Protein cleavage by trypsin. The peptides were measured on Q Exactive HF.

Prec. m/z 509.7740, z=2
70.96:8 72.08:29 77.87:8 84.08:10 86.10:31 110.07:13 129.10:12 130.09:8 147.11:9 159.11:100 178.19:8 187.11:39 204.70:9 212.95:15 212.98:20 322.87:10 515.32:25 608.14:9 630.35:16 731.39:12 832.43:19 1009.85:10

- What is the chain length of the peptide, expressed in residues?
  Residue count: 10.

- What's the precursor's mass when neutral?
  A neutral mass of 1017.533 Da follows from (m/z − 1.00728) × 2.

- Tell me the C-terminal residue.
  K = lysine.

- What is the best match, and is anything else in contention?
  SVTTDPASLK, probability 0.99

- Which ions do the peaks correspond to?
  147.11,y1
515.32,y5
630.35,y6
731.39,y7
832.43,y8
187.11,b2
129.10,y1-18
130.09,y1-17
159.11,a2
72.08,Imm-V
84.08,Imm-K-17
86.10,Imm-L/I